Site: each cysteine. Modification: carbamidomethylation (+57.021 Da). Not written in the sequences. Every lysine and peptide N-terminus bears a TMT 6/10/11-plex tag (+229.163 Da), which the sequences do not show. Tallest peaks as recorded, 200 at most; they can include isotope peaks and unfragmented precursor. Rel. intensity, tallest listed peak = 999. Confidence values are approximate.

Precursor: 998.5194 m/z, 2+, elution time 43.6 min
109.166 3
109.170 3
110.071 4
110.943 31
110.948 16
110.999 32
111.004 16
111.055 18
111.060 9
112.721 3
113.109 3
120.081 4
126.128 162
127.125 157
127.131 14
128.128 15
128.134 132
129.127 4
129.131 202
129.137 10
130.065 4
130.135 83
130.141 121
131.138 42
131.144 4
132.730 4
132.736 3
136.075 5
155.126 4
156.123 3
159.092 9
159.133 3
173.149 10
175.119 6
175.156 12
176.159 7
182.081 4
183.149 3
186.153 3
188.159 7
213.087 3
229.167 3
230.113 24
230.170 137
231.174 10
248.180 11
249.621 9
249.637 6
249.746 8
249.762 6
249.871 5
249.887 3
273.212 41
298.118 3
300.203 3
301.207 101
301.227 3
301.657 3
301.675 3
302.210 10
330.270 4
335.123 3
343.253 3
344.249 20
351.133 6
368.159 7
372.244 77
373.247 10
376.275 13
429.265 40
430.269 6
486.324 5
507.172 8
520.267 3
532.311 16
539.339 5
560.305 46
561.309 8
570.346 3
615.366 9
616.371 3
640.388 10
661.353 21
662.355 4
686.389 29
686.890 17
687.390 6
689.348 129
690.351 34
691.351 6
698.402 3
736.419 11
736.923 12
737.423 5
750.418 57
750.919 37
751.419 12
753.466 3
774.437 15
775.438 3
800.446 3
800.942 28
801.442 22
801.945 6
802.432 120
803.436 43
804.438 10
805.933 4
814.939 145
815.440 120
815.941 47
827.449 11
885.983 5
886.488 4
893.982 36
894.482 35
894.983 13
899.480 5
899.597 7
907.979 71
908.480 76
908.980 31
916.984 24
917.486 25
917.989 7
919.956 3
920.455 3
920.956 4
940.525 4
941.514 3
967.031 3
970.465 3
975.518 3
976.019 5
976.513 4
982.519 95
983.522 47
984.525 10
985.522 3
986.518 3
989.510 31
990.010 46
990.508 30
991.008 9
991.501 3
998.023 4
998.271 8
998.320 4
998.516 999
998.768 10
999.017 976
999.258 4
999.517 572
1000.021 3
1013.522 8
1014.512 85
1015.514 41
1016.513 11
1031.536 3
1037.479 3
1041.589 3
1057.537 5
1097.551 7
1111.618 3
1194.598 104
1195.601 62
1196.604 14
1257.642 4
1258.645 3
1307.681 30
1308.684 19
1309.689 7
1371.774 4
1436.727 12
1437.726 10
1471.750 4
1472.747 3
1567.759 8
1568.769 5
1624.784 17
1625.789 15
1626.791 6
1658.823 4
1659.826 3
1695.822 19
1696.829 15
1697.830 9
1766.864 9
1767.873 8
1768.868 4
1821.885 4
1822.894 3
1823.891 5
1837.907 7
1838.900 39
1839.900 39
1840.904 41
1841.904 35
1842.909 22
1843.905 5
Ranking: {"AAGMELPDKQEWY": "99%"}
Formula: C85[13C]8H140N18[15N]2O26S | Mass error: +3.3 ppm | From protein: Tungsten ABC transporter substrate-binding protein (DQK91_04890, A0A6P1ZKL6) | Position in protein: 157-169 | Species: Oceanidesulfovibrio marinus | Neutral mass: 1995.024 Da | Residues the ladder does not order: none
Annotated peaks: y1 182.08, y2 368.16, y5 982.52, y6 1097.55, y7 1194.60, y8 1307.68, y9 1436.73, y10 1567.76, y11 1624.78, y12 1695.82, b1 301.21, b2 372.24, b3 429.27, b4 560.31, b5 689.35, b6 802.43, b7 899.48, b8 1014.51, b9 1371.77, b9^2 686.39, b10^2 750.42, b11^2 814.94, b12^2 907.98, b11-H2O^2 805.93, a1 273.21, a2 344.25, a4 532.31, a5 661.35, a6 774.44, a8 986.52, prec-H2O^2 989.51, prec-NH3^2 990.01, prec^2 998.52, internal PD 213.09, internal KQ 486.32, internal PDK 570.35, internal KQE 615.37, internal PDKQ 698.40, internal KQEW 801.44, internal PDKQE 827.45, internal PDKQEW 1013.52, Imm-Y 136.08, Imm-W 159.09, tag ion 230.17, reporter ion 126.13, reporter ion 127.13, reporter ion 127.13, reporter ion 128.13, reporter ion 128.13, reporter ion 129.13, reporter ion 129.13, reporter ion 129.14, reporter ion 130.14, reporter ion 130.14, reporter ion 131.14, reporter ion 131.14, tag ion isotope 231.17, b2 isotope 373.25, b3 isotope 430.27, b4 isotope 561.31, internal KQE isotope 616.37, a5 isotope 662.36, b9^2 isotope 686.89, b9^2 2nd isotope 687.39, b5 isotope 690.35, b5 2nd isotope 691.35, b10^2 isotope 750.92, b10^2 2nd isotope 751.42, a6 isotope 775.44, b6 isotope 803.44, b6 2nd isotope 804.44, b11^2 isotope 815.44, b11^2 2nd isotope 815.94, b12^2 isotope 908.48, b12^2 2nd isotope 908.98, y5 isotope 983.52, y5 2nd isotope 984.53, y5 3rd isotope 985.52, prec-NH3^2 isotope 990.51, prec-NH3^2 2nd isotope 991.01, prec-NH3^2 3rd isotope 991.50, prec^2 isotope 999.02, prec^2 2nd isotope 999.52, prec^2 3rd isotope 1000.02, b8 isotope 1015.51, b8 2nd isotope 1016.51, y7 isotope 1195.60, y7 2nd isotope 1196.60, y8 isotope 1308.68, y8 2nd isotope 1309.69, y9 isotope 1437.73, y10 isotope 1568.77, y11 isotope 1625.79, y11 2nd isotope 1626.79, y12 isotope 1696.83, y12 2nd isotope 1697.83

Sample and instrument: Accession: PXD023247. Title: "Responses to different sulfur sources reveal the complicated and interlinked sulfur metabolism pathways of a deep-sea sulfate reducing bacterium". The biological source of the sample is Oceanidesulfovibrio marinus. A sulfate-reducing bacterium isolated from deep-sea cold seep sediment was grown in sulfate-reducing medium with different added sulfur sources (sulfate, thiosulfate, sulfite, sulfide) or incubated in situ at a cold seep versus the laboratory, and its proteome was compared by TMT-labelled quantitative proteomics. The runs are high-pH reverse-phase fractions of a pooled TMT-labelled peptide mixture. Proteins were proteolysed with trypsin. Note that the data were acquired on Q Exactive Plus with HCD fragmentation.